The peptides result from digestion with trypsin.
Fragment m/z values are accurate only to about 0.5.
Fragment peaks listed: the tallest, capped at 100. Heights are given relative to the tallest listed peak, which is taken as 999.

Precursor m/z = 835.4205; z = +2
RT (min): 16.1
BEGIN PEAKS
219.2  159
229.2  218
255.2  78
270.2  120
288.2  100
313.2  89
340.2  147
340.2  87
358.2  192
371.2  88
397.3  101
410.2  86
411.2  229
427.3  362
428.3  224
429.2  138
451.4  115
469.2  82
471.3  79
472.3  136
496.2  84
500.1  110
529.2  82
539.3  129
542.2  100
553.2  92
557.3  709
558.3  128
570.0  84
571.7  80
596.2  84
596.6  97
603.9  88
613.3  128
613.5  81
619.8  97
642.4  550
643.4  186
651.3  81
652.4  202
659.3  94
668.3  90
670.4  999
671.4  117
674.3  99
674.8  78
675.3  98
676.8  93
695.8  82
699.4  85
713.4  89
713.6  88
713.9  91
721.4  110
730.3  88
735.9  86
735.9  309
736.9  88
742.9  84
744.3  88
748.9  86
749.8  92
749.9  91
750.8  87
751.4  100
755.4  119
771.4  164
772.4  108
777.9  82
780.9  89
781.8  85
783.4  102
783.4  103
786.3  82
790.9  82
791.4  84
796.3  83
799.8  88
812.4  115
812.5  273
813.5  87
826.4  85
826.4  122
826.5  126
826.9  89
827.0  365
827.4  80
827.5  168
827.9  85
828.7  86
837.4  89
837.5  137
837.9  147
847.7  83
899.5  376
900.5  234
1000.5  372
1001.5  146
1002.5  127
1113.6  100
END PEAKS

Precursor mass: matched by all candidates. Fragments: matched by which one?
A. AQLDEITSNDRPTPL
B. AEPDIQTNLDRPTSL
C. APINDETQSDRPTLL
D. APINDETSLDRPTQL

AQLDEITSNDRPTPL, option A. The b and y ion matches total 14 for A, 3 for B, 3 for C and 3 for D.

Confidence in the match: almost certain, 99%
Labelled peaks:
- 229.2: y(2)
- 427.3: y(4)
- 812.5: y(7)
- 899.5: y(8)
- 1000.5: y(9)
- 1113.6: y(10)
- 735.9: y(13) 2+
- 313.2: b(3)
- 428.3: b(4)
- 557.3: b(5)
- 670.4: b(6)
- 771.4: b(7)
- 410.2: b(4)-H2O
- 411.2: b(4)-NH3
- 539.3: b(5)-H2O
- 652.4: b(6)-H2O
- 642.4: a(6)
- 826.5: precursor-H2O 2+
- 558.3: b(5) iso1
- 671.4: b(6) iso1
- 813.5: y(7) iso1
- 900.5: y(8) iso1
- 1001.5: y(9) iso1